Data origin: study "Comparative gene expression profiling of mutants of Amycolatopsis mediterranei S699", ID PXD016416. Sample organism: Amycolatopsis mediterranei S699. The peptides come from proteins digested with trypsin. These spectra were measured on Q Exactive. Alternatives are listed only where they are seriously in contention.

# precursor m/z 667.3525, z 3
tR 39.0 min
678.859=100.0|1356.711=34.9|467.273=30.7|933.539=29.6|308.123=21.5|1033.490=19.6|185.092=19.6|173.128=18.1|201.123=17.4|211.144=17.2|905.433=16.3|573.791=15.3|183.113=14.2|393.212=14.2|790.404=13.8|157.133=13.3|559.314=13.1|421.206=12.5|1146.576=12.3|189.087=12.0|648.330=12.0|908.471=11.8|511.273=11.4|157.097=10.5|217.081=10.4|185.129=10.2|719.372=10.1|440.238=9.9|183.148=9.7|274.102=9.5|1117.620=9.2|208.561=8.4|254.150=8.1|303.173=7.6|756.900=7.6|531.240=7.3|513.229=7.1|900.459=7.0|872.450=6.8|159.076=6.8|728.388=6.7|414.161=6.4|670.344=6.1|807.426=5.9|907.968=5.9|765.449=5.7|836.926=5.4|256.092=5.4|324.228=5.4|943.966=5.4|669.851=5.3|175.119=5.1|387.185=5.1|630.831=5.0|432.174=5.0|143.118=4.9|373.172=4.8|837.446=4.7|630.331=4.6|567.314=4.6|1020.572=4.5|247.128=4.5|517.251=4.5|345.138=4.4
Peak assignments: y1 at 175.119, y3 at 303.173, y4 at 440.238, y5 at 511.273, y6 at 648.330, y7 at 719.372, y8 at 790.404, y9 at 905.433, y10 at 1033.490, y10^2+ at 517.251, y11 at 1146.576, y11^2+ at 573.791, y12^2+ at 630.331, y13 at 1356.711, y13^2+ at 678.859, y14^2+ at 728.388, y15^2+ at 756.900, y16^2+ at 807.426, y18^2+ at 900.459, y19^2+ at 943.966, b2 at 201.123, b4 at 387.185, y13-H2O^2+ at 669.851, y13-NH3^2+ at 670.344, b2-H2O at 183.113, b3-H2O at 254.150, a2 at 173.128, int. GV at 157.097, int. SA at 159.076, int. PL-CO at 183.148, int. DT-CO at 189.087, int. PL at 211.144, int. DT at 217.081, int. SAD-H2O at 256.092, int. SAD at 274.102, int. PLL at 324.228, int. ADTG at 345.138, int. DTGV at 373.172, int. PLLQD at 567.314, y12^2+ isotope at 630.831
Putative peptide: ISADTGVPLLQDAAHAHGAR
Estimated confidence: 0.90
Elemental formula: C85H138N28O28
Theoretical neutral mass: 1999.0235 Da
Protein match: 3-amino-5-hydroxybenzoate synthase (rifK, O52552)
Taxon: Amycolatopsis mediterranei
Residues whose order the peaks leave open: A3-D4, G18-A19